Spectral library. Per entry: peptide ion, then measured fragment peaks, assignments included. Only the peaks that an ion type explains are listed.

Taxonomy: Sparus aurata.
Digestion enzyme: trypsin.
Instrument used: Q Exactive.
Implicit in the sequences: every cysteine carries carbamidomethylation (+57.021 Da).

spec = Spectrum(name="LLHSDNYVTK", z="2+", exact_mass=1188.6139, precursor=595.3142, mz=np.array([84.081,86.097,101.107,110.071,129.102,130.086,136.075,147.112,199.179,225.097,230.149,248.159,251.149,340.123,346.222,347.227,364.232,454.166,473.222,480.171,482.228,538.770,624.331,680.333,739.358,826.389,843.393,963.447]), I=np.array([18,28,2,100,29,14,9,25,11,10,4,17,4,4,3,4,9,2,10,3,40,5,3,3,3,18,6,9]), label=["imm. K-NH3","imm. L/I","imm. K","imm. H","y1-H2O","y1-NH3","imm. Y","y1","a2","internal-HS","y2-H2O","y2","internal-LH","internal-HSD","b3-H2O","y3","b3","internal-HSDN","y8-H2O²⁺","internal-SDNY","y8²⁺","y9²⁺","y5","b6","y6","y7","b7","y8"])
Probability: 99%

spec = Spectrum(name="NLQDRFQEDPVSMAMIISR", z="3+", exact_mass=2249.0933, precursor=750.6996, mz=np.array([158.092,169.133,175.118,183.112,185.091,197.127,200.138,201.122,211.107,213.086,228.133,242.148,245.076,262.149,266.148,284.158,290.115,375.232,488.316,552.794,573.759,619.356,622.284,690.392,774.386,821.434,902.445,908.464,947.960,1003.481,1007.537,1011.987,1012.486,1031.483,1104.586,1128.497,1129.486,1146.511]), I=np.array([5,26,28,26,5,9,57,12,6,5,22,7,5,6,9,7,5,12,18,5,8,26,6,38,5,22,7,100,6,7,12,12,18,13,28,5,9,68]), label=["y1-NH3","internal-PV-CO","y1","internal-IS-H2O","internal-DP-CO","internal-PV","a2","internal-IS","b2-NH3","internal-DP","b2","internal-LQ","internal-ED","y2","internal-PVS-H2O","internal-PVS","internal-SMA","y3","y4","y10²⁺","b9²⁺","y5","b10²⁺","y6","b6","y7","b7","y8","y16²⁺","y17-NH3²⁺","y9","y17²⁺","y17²⁺ iso1","b8","y10","b9-H2O","b9-NH3","b9"])
Probability: 90%

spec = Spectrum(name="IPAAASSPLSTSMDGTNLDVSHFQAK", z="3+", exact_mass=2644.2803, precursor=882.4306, mz=np.array([183.148,200.138,201.122,211.143,240.133,282.179,311.169,353.216,424.253,493.275,580.305,717.363,808.456,816.429,931.460,978.519,1024.486,1044.540,1158.588,1316.652,1431.677,1562.724]), I=np.array([54,19,50,70,100,64,65,30,22,38,41,59,28,36,51,45,43,44,27,38,33,19]), label=["a2","y2-H2O","y2-NH3","b2","internal-PAA","b3","internal-PAAA","b4","b5","y4","b7-H2O","y6","b9","y7","y8","b11-H2O","y19²⁺","y9","y10","y12","y13","y14"])
Probability: 99%